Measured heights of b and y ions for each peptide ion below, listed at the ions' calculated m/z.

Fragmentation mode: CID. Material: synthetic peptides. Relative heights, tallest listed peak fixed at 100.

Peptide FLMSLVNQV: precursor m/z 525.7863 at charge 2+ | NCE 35
| 246.14 | 7 | (y2)
| 261.16 | 5 | (b2)
| 360.19 | 36 | (y3)
| 392.20 | 2 | (b3)
| 479.23 | 18 | (b4)
| 572.34 | 12 | (y5)
| 592.32 | 1 | (b5)
| 659.37 | 9 | (y6)
| 691.38 | 100 | (b6)
| 790.41 | 1 | (y7)
| 805.43 | 15 | (b7)
| 903.50 | 1 | (y8)
| 933.49 | 48 | (b8)

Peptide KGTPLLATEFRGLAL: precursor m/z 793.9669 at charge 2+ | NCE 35
| 287.17 | 10 | (b3)
| 316.22 | 1 | (y3)
| 341.22 | 1 | (b7^2)
| 373.24 | 1 | (y4)
| 384.22 | 1 | (b4)
| 403.23 | 1 | (y7^2)
| 456.26 | 1 | (b9^2)
| 489.27 | 1 | (y9^2)
| 497.31 | 5 | (b5)
| 529.35 | 7 | (y5)
| 602.36 | 1 | (y11^2)
| 607.85 | 11 | (b11^2)
| 610.39 | 16 | (b6)
| 636.36 | 5 | (b12^2)
| 650.88 | 12 | (y12^2)
| 676.41 | 59 | (y6)
| 681.43 | 15 | (b7)
| 692.90 | 42 | (b13^2)
| 701.41 | 8 | (y13^2)
| 728.42 | 66 | (b14^2)
| 782.48 | 5 | (b8)
| 805.46 | 16 | (y7)
| 906.50 | 62 | (y8)
| 911.52 | 25 | (b9)
| 977.54 | 100 | (y9)
| 1058.59 | 4 | (b10)
| 1090.63 | 51 | (y10)
| 1203.71 | 10 | (y11)
| 1214.69 | 3 | (b11)
| 1271.71 | 1 | (b12)
| 1300.76 | 90 | (y12)
| 1384.79 | 4 | (b13)
| 1401.81 | 5 | (y13)
| 1455.83 | 1 | (b14)
| 1458.83 | 22 | (y14)

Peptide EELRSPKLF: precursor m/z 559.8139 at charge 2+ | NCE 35
| 166.09 | 1 | (y1)
| 259.09 | 2 | (b2)
| 279.17 | 14 | (y2)
| 296.18 | 1 | (y5^2)
| 308.16 | 1 | (b5^2)
| 356.68 | 1 | (b6^2)
| 372.18 | 1 | (b3)
| 374.23 | 1 | (y6^2)
| 407.27 | 1 | (y3)
| 420.73 | 4 | (b7^2)
| 430.77 | 20 | (y7^2)
| 477.27 | 100 | (b8^2)
| 495.29 | 4 | (y8^2)
| 504.32 | 3 | (y4)
| 528.28 | 7 | (b4)
| 591.35 | 2 | (y5)
| 615.31 | 4 | (b5)
| 712.36 | 2 | (b6)
| 747.45 | 2 | (y6)
| 840.46 | 31 | (b7)
| 860.54 | 4 | (y7)
| 953.54 | 2 | (b8)
| 989.58 | 1 | (y8)

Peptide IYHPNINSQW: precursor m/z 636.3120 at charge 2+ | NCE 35
| 205.10 | 22 | (y1)
| 277.15 | 1 | (b2)
| 313.16 | 1 | (b5^2)
| 333.16 | 6 | (y2)
| 369.70 | 1 | (b6^2)
| 414.21 | 19 | (b3)
| 420.19 | 7 | (y3)
| 426.72 | 4 | (b7^2)
| 470.24 | 12 | (b8^2)
| 498.24 | 1 | (y8^2)
| 511.27 | 3 | (b4)
| 534.23 | 54 | (y4)
| 534.27 | 54 | (b9^2)
| 625.31 | 4 | (b5)
| 647.31 | 1 | (y5)
| 738.39 | 29 | (b6)
| 761.36 | 1 | (y6)
| 852.44 | 28 | (b7)
| 858.41 | 15 | (y7)
| 939.47 | 17 | (b8)
| 995.47 | 3 | (y8)
| 1067.53 | 100 | (b9)
| 1158.53 | 1 | (y9)

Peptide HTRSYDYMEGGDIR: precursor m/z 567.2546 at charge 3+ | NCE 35
| 175.12 | 5 | (y1)
| 198.11 | 1 | (b3^2)
| 202.12 | 1 | (y3^2)
| 230.63 | 1 | (y4^2)
| 239.11 | 1 | (b2)
| 259.14 | 1 | (y5^2)
| 288.20 | 62 | (y2)
| 323.16 | 1 | (b5^2)
| 380.67 | 9 | (b6^2)
| 389.18 | 4 | (y7^2)
| 395.21 | 1 | (b3)
| 403.23 | 3 | (y3)
| 460.25 | 9 | (y4)
| 462.20 | 13 | (b7^2)
| 470.71 | 3 | (y8^2)
| 482.25 | 4 | (b4)
| 517.27 | 22 | (y5)
| 527.72 | 13 | (b8^2)
| 592.25 | 22 | (b9^2)
| 620.76 | 4 | (b10^2)
| 645.31 | 3 | (b5)
| 646.32 | 18 | (y6)
| 649.27 | 2 | (b11^2)
| 653.27 | 2 | (y11^2)
| 706.78 | 100 | (b12^2)
| 731.33 | 4 | (y12^2)
| 760.34 | 6 | (b6)
| 763.32 | 4 | (b13^2)
| 777.36 | 23 | (y7)
| 781.85 | 8 | (y13^2)
| 923.40 | 4 | (b7)
| 940.42 | 5 | (y8)
| 1054.44 | 3 | (b8)
| 1055.45 | 2 | (y9)
| 1183.48 | 1 | (b9)
| 1218.51 | 1 | (y10)
| 1240.51 | 1 | (b10)
| 1305.54 | 1 | (y11)

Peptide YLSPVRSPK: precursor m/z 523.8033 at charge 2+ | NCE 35
| 147.11 | 1 | (y1)
| 244.15 | 3 | (y4^2)
| 244.17 | 3 | (y2)
| 277.15 | 29 | (b2)
| 293.69 | 1 | (y5^2)
| 331.20 | 2 | (y3)
| 342.21 | 21 | (y6^2)
| 358.71 | 1 | (b6^2)
| 364.19 | 16 | (b3)
| 385.73 | 100 | (y7^2)
| 402.22 | 1 | (b7^2)
| 442.27 | 14 | (y8^2)
| 450.75 | 2 | (b8^2)
| 461.24 | 1 | (b4)
| 487.30 | 7 | (y4)
| 560.31 | 1 | (b5)
| 586.37 | 5 | (y5)
| 683.42 | 68 | (y6)
| 716.41 | 4 | (b6)
| 770.45 | 93 | (y7)
| 803.44 | 5 | (b7)
| 883.54 | 3 | (y8)
| 900.49 | 2 | (b8)

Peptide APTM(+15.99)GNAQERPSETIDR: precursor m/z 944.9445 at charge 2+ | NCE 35
| 290.15 | 1 | (y2)
| 403.23 | 3 | (y3)
| 474.20 | 3 | (b5)
| 487.26 | 16 | (y8^2)
| 504.28 | 45 | (y4)
| 585.27 | 6 | (b11^2)
| 588.24 | 5 | (b6)
| 633.32 | 7 | (y5)
| 651.33 | 6 | (y11^2)
| 659.28 | 1 | (b7)
| 693.31 | 2 | (b13^2)
| 708.35 | 1 | (y12^2)
| 720.35 | 8 | (y6)
| 787.34 | 4 | (b8)
| 800.38 | 15 | (b15^2)
| 810.38 | 5 | (y14^2)
| 817.41 | 82 | (y7)
| 860.90 | 82 | (y15^2)
| 909.43 | 31 | (y16^2)
| 916.38 | 27 | (b9)
| 973.51 | 20 | (y8)
| 1072.48 | 19 | (b10)
| 1102.55 | 4 | (y9)
| 1301.64 | 1 | (y11)
| 1385.61 | 40 | (b13)
| 1599.74 | 3 | (b15)
| 1714.77 | 100 | (b16)

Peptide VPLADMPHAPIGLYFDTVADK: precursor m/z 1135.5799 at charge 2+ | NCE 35
| 333.18 | 1 | (y3)
| 381.25 | 1 | (b4)
| 432.25 | 2 | (y4)
| 496.28 | 8 | (b5)
| 515.26 | 1 | (b10^2)
| 533.29 | 13 | (y5)
| 600.32 | 1 | (b12^2)
| 627.32 | 10 | (b6)
| 648.32 | 3 | (y6)
| 656.86 | 1 | (b13^2)
| 724.37 | 2 | (b7)
| 738.39 | 1 | (b14^2)
| 773.90 | 14 | (y14^2)
| 795.39 | 7 | (y7)
| 811.92 | 1 | (b15^2)
| 822.43 | 9 | (y15^2)
| 861.43 | 14 | (b8)
| 869.44 | 4 | (b16^2)
| 887.95 | 17 | (y16^2)
| 919.96 | 2 | (b17^2)
| 932.47 | 61 | (b9)
| 945.46 | 4 | (y17^2)
| 958.45 | 11 | (y8)
| 969.50 | 3 | (b18^2)
| 980.98 | 22 | (y18^2)
| 1005.01 | 2 | (b19^2)
| 1029.52 | 2 | (b10)
| 1037.52 | 18 | (y19^2)
| 1062.53 | 31 | (b20^2)
| 1071.54 | 10 | (y9)
| 1128.56 | 7 | (y10)
| 1142.60 | 5 | (b11)
| 1199.62 | 1 | (b12)
| 1241.64 | 2 | (y11)
| 1312.71 | 13 | (b13)
| 1338.69 | 100 | (y12)
| 1409.73 | 22 | (y13)
| 1475.77 | 8 | (b14)
| 1546.79 | 7 | (y14)
| 1622.84 | 6 | (b15)
| 1643.84 | 60 | (y15)
| 1737.87 | 19 | (b16)
| 1774.88 | 9 | (y16)
| 1838.91 | 2 | (b17)
| 1889.91 | 2 | (y17)
| 1937.98 | 6 | (b18)
| 1960.95 | 1 | (y18)